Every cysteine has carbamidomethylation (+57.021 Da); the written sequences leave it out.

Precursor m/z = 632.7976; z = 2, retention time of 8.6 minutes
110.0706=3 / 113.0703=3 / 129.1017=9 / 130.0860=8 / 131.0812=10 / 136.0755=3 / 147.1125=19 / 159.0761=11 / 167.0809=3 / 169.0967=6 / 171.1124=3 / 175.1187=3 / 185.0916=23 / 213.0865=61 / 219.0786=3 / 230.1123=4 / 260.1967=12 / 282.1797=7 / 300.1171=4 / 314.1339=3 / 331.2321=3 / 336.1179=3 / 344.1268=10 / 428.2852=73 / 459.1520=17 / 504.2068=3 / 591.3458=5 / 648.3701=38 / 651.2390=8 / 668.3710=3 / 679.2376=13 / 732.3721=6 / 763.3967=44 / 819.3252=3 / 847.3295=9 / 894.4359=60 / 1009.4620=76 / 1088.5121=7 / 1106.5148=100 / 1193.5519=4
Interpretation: ASPDMDGYPALK
Confidence: very strong
PTMs: none
Molecular formula: C55H85N13O19S
Mass error: +0.1 ppm
Intensity explained: 92%
Backbone bonds with an ion: 11 of 11
Order not shown by the fragments: none
Fragment matches:
110.0706=3 = ? / 113.0703=3 = ? / 129.1017=9 = y1-H2O+ / 130.0860=8 = y1-NH3+ / 131.0812=10 = a2+ / 136.0755=3 = immonium Y / 147.1125=19 = y1+ / 159.0761=11 = b2+ / 167.0809=3 = internal SP-H2O / 169.0967=6 = internal PA / 171.1124=3 = ? / 175.1187=3 = ? / 185.0916=23 = internal SP / 213.0865=61 = internal PD / 219.0786=3 = ? / 230.1123=4 = ? / 260.1967=12 = y2+ / 282.1797=7 = internal PAL / 300.1171=4 = internal SPD / 314.1339=3 = ? / 331.2321=3 = y3+ / 336.1179=3 = internal DGY / 344.1268=10 = internal PDM / 428.2852=73 = y4+ / 459.1520=17 = internal PDMD / 504.2068=3 = ? / 591.3458=5 = y5+ / 648.3701=38 = y6+ / 651.2390=8 = ? / 668.3710=3 = ? / 679.2376=13 = internal PDMDGY / 732.3721=6 = ? / 763.3967=44 = y7+ / 819.3252=3 = ? / 847.3295=9 = ? / 894.4359=60 = y8+ / 1009.4620=76 = y9+ / 1088.5121=7 = y10-H2O+ / 1106.5148=100 = y10+ / 1193.5519=4 = y11+

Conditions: Conditions of this sample: material: cells. The peptides come from proteins digested with trypsin. The mass spectrometer used for acquisition was Orbitrap Fusion Lumos.